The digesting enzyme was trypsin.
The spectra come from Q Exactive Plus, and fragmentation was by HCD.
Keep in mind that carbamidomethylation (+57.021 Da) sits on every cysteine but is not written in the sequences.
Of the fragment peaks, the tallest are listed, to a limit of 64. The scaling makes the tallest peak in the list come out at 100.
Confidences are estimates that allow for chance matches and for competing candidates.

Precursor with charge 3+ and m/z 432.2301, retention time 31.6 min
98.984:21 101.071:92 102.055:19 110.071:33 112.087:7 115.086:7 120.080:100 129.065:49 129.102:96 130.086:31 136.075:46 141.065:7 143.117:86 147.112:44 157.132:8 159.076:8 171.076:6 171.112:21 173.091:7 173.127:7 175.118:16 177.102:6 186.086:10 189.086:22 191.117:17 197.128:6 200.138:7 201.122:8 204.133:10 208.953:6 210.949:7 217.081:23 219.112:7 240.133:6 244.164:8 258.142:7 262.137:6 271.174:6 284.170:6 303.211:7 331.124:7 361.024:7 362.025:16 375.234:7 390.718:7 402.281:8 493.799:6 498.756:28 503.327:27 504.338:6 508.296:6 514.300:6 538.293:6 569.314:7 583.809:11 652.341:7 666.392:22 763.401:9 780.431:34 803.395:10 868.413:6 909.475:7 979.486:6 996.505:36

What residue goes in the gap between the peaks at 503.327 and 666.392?
With a residue mass of 163.063, tyrosine (Y) matches the gap of 163.065.

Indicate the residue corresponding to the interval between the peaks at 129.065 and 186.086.
The peaks are 57.021 apart, matching glycine (G) with residue mass 57.021.

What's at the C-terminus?
That is lysine (K).

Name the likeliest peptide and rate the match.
{"GAGISENYTVRK": "99%"}

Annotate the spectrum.
101.071 [a2], 102.055 [imm E], 112.087 [imm R-NH3], 129.065 [b2], 129.102 [y1-H2O], 130.086 [y1-NH3], 136.075 [imm Y], 143.117 [internal GI-CO], 147.112 [y1], 171.112 [internal GI], 173.127 [internal IS-CO], 186.086 [b3], 189.086 [internal SE-CO], 201.122 [internal IS], 217.081 [internal SE], 240.133 [internal GIS-H2O], 258.142 [internal GIS], 303.211 [y2], 331.124 [internal SEN], 390.718 [y6²⁺], 402.281 [y3], 498.756 [y8²⁺], 503.327 [y4], 583.809 [y10²⁺], 666.392 [y5], 763.401 [y6-NH3], 780.431 [y6], 909.475 [y7], 979.486 [y8-NH3], 996.505 [y8]

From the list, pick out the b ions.
b2 and b3.

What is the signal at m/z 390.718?
The signal at m/z 390.718 is annotated y6²⁺: the last 6 residues (NYTVRK), charge 2+.

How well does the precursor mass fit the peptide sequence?
Calc. m/z 432.2298, error +0.6 ppm.

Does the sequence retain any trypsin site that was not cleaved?
n = 1; after R11.